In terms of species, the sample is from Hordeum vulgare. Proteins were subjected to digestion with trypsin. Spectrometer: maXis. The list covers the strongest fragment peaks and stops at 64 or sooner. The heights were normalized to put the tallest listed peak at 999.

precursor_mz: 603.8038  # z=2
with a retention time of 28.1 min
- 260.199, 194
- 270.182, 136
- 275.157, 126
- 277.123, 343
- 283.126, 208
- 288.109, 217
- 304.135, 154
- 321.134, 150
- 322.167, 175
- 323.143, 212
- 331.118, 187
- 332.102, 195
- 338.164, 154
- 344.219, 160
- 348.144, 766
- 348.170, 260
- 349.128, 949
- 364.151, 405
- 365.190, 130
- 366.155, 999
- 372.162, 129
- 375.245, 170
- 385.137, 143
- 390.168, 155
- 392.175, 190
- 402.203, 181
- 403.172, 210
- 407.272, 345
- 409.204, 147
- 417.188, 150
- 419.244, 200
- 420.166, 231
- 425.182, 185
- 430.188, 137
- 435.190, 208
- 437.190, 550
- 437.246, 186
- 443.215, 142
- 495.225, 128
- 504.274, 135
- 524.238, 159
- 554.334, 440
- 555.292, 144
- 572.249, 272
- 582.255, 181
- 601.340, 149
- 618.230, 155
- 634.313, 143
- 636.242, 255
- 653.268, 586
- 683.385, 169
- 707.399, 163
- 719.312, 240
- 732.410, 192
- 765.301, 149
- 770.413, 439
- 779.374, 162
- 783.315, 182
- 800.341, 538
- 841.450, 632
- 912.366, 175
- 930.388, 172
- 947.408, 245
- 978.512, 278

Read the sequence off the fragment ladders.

With a charge of 2+, the precursor at m/z 603.8038 amounts to 1205.593 Da as a neutral molecule.

y ladder (C-terminus first), start = water + proton (19.018):
y2 260.199: +241.181 = a gap that may be K + L/I (this step gives no order)
y3 407.272: +147.073 = F
y4 554.334: +147.062 = F
y5 683.385: +129.051 = E
y6 770.413: +87.028 = S
y7 841.450: +71.037 = A
y8 978.512: +137.062 = H
From the final y ion to the full peptide (MH+): 228.09 = a gap that may be M + P, or N + N (this step gives no order)

Reading the b ions from the N-terminus, with a proton (1.007) as the start:
b ion 366.155: +365.148 = an open gap
b ion 437.190: +71.035 = A
b ion 653.268: +216.078 = a gap that may be D + T, or E + S (this step gives no order)
b ion 800.341: +147.073 = F
b ion 947.408: +147.067 = F
From the end of the b ladder to the whole peptide (MH+, less water): 241.18 = a gap that may be K + L/I (this step gives no order)

So far the sequence reads [228.09]HASEFF[241.181], with masses in place of the unread parts.

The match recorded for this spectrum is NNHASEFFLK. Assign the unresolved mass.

228.09 = NN (calculated 228.086)
241.181 = LK (calculated 241.179)
Whole peptide: calculated 1205.583 Da, measured 1205.593.

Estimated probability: 99%
Fragment assignments:
mz,ion
260.199,y2
338.164,a3
348.144,b3-18
349.128,b3-17
364.151,internal-SEF
366.155,b3
407.272,y3
420.166,b4-17
425.182,internal-HASE
435.190,internal-ASEF
437.190,b4
554.334,y4
636.242,b6-17
653.268,b6
683.385,y5
770.413,y6
783.315,b7-17
800.341,b7
841.450,y7
930.388,b8-17
947.408,b8
978.512,y8